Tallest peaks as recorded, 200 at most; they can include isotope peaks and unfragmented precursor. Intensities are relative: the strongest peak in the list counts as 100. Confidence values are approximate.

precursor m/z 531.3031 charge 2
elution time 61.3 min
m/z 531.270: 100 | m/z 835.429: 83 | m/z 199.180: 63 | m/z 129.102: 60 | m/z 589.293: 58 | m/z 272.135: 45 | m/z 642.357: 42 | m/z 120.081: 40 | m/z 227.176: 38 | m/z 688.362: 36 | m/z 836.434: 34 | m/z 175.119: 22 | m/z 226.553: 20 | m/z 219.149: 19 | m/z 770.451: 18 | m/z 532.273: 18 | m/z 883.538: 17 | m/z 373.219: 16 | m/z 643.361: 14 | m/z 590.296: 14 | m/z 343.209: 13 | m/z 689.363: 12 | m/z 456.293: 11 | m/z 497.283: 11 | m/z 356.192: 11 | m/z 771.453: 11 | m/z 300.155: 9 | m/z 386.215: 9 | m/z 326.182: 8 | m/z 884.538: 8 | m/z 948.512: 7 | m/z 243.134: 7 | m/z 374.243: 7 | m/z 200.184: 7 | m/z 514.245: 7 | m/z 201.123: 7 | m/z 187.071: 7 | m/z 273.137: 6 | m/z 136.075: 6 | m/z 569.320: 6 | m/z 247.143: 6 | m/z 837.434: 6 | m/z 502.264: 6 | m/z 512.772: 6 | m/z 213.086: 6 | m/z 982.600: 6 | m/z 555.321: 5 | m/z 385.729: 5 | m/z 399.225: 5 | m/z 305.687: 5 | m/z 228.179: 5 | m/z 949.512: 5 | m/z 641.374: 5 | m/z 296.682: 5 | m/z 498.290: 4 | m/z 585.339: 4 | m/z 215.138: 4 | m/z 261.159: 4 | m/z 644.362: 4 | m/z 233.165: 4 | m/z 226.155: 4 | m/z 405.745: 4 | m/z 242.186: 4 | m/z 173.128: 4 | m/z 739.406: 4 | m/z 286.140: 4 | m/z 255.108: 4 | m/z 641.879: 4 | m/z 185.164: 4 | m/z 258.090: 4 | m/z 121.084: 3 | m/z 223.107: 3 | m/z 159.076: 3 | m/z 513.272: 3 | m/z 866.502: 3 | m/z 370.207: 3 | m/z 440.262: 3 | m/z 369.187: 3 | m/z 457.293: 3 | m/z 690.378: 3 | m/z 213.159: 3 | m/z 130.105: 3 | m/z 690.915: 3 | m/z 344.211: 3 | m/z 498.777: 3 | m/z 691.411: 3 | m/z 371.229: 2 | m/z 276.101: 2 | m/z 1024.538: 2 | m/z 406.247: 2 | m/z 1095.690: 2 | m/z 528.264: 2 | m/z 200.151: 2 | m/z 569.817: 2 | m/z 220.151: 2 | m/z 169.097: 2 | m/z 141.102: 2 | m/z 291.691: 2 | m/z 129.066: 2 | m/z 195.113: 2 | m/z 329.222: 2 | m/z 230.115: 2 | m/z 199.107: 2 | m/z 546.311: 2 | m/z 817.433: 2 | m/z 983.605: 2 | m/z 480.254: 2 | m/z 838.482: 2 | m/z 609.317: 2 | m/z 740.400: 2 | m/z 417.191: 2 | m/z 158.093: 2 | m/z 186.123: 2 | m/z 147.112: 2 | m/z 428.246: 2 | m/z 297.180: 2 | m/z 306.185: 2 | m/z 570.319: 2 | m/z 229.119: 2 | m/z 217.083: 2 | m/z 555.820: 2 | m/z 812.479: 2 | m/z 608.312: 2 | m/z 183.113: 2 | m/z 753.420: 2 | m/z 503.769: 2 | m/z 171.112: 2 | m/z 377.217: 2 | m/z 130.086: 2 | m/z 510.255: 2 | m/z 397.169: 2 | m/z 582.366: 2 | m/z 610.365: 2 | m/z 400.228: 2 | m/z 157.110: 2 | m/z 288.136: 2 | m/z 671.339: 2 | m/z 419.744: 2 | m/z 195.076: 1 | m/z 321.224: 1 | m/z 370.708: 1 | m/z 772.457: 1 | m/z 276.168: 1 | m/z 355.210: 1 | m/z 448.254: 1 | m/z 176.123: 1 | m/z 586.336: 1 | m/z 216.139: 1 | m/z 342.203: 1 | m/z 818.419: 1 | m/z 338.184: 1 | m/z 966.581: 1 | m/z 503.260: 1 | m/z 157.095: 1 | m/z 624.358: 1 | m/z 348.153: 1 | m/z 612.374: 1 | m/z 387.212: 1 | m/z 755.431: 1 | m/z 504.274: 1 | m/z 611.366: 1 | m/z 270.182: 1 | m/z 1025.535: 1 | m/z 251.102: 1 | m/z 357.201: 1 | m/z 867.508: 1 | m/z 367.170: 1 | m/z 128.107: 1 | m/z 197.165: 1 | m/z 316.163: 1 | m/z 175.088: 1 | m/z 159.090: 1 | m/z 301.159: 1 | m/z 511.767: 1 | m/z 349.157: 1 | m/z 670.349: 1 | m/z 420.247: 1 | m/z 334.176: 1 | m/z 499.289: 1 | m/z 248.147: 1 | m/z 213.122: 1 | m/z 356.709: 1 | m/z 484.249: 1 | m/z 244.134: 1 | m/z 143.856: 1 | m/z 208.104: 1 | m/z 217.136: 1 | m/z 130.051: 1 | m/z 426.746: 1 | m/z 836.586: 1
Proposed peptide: LLFVSEPTR 99%
Mods: none
Chemical formula: C49H80N12O14
Error: -0.0 ppm
Share of listed intensity explained: 41%
Backbone bonds with an ion: 8 of 8
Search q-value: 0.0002
Protein: Monosaccharide ABC transporter ATP-binding protein, CUT2 family (Ferpe_1691, H9UE06)
Species: Fervidobacterium pennivorans
Neutral mass: 1060.592 Da
Residues the ladder does not order: none
Assigned peaks: 120.081: imm F | 121.084: imm F M+1 | 157.110: y1-H2O | 158.093: y1-NH3 | 171.112: internal PT-CO | 175.119: y1 | 176.123: y1 M+1 | 199.107: internal PT | 199.180: a2 | 200.184: a2 M+1 | 217.083: internal SE | 219.149: internal FV-CO | 220.151: internal FV-CO M+1 | 227.176: b2 | 228.179: b2 M+1 | 233.165: internal LF-CO | 247.143: internal FV | 248.147: internal FV M+1 | 261.159: internal LF | 276.168: y2 | 316.163: internal FVS-H2O | 334.176: internal FVS | 355.210: y3-H2O | 356.192: y3-NH3 | 373.219: y3 | 374.243: b3 | 484.249: y4-H2O | 502.264: y4 | 589.293: y5 | 590.296: y5 M+1 | 670.349: y6-H2O | 671.339: y6-NH3 | 688.362: y6 | 689.363: y6 M+1 | 835.429: y7 | 836.434: y7 M+1 | 837.434: y7 M+2 | 948.512: y8 | 949.512: y8 M+1

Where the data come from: The biological material was derived from Fervidobacterium pennivorans DSM 9078. Conditions of this sample: strain: DSM 9078; genome: CP003260. Proteolysis was carried out with trypsin. What were the spectra measured on? Orbitrap Exploris 480.